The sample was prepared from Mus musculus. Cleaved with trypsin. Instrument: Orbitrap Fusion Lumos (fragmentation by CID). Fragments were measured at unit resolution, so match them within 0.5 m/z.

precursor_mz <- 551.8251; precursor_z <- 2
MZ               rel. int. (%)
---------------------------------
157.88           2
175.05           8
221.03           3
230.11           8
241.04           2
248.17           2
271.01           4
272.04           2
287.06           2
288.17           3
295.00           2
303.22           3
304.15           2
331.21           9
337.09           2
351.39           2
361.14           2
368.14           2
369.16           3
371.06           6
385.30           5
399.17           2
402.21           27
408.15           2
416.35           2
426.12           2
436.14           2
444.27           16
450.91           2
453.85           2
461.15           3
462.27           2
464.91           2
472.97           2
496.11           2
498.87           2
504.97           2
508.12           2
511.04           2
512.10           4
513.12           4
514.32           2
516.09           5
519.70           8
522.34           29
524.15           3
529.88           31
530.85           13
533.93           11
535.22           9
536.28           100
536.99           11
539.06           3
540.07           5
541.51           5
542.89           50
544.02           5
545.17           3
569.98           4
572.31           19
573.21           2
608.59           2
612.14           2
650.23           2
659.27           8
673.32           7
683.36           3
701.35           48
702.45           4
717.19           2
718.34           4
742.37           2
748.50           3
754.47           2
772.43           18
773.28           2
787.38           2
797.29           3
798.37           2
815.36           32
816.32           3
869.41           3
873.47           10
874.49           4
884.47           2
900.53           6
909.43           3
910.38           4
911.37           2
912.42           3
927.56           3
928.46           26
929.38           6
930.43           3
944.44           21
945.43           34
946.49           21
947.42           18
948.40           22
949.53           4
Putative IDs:
1) [+229.1629]-TLQENLR | near certain, 99%
PTMs: a TMT 6/10/11-plex tag on the N-terminus
Calculated monoisotopic mass: 1101.6345 Da
Neutral mass: 1101.636 Da
Order not fixed by the main ion series: none
Fragment ions:
175.05,y1
288.17,y2
303.22,a1
331.21,b1
402.21,y3
416.35,a2
444.27,b2
542.89,prec-H2O++
572.31,b3
573.21,b3 M+1
659.27,y5
673.32,a4
683.36,b4-H2O
701.35,b4
702.45,b4 M+1
772.43,y6
773.28,y6 M+1
787.38,a5
797.29,b5-H2O
815.36,b5
816.32,b5 M+1
900.53,a6
910.38,b6-H2O
928.46,b6
929.38,b6 M+1